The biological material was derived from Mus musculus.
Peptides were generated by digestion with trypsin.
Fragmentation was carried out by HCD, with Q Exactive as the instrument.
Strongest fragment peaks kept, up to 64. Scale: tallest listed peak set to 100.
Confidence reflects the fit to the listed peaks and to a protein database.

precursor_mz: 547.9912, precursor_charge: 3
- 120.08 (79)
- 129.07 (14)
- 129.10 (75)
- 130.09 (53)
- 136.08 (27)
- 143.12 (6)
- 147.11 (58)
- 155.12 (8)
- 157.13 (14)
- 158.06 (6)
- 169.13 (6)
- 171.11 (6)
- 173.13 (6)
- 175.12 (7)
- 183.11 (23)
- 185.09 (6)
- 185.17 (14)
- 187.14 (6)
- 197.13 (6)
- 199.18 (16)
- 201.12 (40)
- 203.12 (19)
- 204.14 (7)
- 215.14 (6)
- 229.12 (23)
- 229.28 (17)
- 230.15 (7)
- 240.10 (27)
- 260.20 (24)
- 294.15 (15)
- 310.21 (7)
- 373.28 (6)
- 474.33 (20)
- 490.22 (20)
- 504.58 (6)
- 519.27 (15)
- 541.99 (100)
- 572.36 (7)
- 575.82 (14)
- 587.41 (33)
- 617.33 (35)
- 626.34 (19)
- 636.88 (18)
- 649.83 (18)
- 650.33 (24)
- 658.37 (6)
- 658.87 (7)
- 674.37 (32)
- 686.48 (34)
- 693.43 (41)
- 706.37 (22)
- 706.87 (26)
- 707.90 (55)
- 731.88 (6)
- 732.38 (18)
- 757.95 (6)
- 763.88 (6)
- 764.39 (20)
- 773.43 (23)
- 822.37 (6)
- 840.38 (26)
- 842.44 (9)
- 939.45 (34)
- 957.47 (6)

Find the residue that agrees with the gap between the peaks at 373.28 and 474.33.
They sit 101.05 apart, and that matches threonine (T) (residue mass 101.05).

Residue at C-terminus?
Lysine, K.

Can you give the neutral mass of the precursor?
Multiplying (m/z − 1.00728) by 3 gives a neutral mass of 1640.952 Da.

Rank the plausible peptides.
QQLERDSVVLTLLK
Confidence in the match: very strong

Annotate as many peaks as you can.
  147.11 y1 +K
  260.20 y2 +L
  373.28 y3 +L
  187.14 y3^2+
  474.33 y4 +T
  587.41 y5 +L
  686.48 y6 +V
  572.36 y10^2+
  636.88 y11^2+ +E
  693.43 y12^2+ +L
  129.10 y1-H2O
  130.09 y1-NH3
  240.10 b2-NH3
  840.38 b7-NH3
  939.45 b8-NH3
  519.27 b9-H2O^2+
  575.82 b10-H2O^2+
  626.34 b11-H2O^2+
  541.99 precursor-H2O^3+

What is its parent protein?
Centromere/kinetochore protein zw10 homolog (Zw10, O54692), residues 97 to 110.